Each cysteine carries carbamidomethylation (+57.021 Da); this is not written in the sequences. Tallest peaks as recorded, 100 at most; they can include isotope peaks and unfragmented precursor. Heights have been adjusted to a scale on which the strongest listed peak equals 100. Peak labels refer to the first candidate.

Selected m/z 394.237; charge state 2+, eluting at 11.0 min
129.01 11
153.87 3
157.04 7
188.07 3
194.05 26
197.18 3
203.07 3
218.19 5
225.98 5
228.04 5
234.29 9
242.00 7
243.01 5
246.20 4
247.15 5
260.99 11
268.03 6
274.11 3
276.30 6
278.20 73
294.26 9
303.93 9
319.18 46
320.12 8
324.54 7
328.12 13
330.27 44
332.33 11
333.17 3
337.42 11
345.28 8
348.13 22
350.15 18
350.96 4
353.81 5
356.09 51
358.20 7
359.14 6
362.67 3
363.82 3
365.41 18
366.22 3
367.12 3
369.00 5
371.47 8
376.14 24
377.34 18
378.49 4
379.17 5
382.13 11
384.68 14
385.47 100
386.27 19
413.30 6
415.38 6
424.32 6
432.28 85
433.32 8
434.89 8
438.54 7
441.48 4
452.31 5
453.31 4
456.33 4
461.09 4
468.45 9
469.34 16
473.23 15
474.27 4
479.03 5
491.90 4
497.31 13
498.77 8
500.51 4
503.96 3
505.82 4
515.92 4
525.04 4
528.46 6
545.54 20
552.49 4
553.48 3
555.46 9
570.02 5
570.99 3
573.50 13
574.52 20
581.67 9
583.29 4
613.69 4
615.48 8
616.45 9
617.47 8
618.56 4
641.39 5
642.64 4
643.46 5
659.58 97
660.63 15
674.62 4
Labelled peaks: b2+ (129.01), y2+ (218.19), y3+ (319.18), y6++ (330.27), b4+ (356.09), p-H2O++ (385.47), y4+ (432.28), y4+ isotope (433.32), b5+ (469.34), y5+ (545.54), y6+ (659.58), y6+ isotope (660.63)
Putative IDs:
- GANIITAK | confident
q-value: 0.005

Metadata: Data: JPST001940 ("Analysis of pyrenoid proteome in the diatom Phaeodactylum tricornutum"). The sample analysed here came from Phaeodactylum tricornutum. Enzyme used for proteolysis: trypsin. Spectrometer: LTQ Orbitrap. The fragment scans are low resolution (about ±0.5 m/z).